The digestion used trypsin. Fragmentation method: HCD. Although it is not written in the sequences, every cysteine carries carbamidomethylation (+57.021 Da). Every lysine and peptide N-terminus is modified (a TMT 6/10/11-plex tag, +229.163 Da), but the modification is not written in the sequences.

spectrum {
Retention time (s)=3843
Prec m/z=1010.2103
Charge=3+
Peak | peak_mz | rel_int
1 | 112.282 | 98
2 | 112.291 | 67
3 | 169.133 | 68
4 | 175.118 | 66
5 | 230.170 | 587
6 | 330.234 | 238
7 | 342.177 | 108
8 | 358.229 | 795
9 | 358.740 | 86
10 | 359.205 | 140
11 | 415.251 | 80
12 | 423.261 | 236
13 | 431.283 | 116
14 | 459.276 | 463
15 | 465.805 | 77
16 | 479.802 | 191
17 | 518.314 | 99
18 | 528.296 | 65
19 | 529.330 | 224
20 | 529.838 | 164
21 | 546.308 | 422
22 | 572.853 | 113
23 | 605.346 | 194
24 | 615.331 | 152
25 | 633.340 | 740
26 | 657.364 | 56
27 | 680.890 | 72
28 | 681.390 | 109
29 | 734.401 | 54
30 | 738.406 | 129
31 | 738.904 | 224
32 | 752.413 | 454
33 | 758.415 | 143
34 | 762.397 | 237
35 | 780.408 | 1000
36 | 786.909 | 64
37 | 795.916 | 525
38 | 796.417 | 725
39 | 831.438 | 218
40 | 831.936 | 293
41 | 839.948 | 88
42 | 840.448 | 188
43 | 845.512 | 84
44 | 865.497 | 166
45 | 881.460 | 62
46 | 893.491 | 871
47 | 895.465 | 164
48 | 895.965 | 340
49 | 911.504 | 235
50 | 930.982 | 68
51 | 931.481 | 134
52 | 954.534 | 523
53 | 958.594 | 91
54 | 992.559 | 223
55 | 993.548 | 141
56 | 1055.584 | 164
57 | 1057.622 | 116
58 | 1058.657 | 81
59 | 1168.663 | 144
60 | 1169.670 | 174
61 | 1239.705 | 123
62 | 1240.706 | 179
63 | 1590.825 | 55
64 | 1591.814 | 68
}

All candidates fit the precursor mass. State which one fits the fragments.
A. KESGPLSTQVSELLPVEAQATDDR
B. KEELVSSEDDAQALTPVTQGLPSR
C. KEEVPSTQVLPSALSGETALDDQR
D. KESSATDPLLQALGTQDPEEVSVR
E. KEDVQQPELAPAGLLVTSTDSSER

Final answer: B, KEELVSSEDDAQALTPVTQGLPSR.

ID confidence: near certain, 99%
Annotation: b10 2+ iso1 (796.417); intact tag (230.170); b10 2+ (795.916); y9 (954.534); b12 2+ iso1 (895.965); b11 2+ iso1 (831.936); b3 2+ (423.261); b9 2+ iso1 (738.904); b11 2+ (831.438); b4 2+ (479.802); y12 iso1 (1240.706); y11 iso1 (1169.670); y10 (1055.584); b12 2+ (895.465); y11 (1168.663); y7 (758.415); y3 (359.205); b13 2+ iso1 (931.481); b9 2+ (738.406); y12 (1239.705); b6 2+ (572.853); b8 2+ iso1 (681.390); y3-NH3 (342.177); b4 (958.594); b2 2+ (358.740); b3 (845.512); b8 2+ (680.890); b13 2+ (930.982); y1 (175.118); y10 2+ (528.296); b10-H2O 2+ (786.909); y6 (657.364); b10 (1590.825)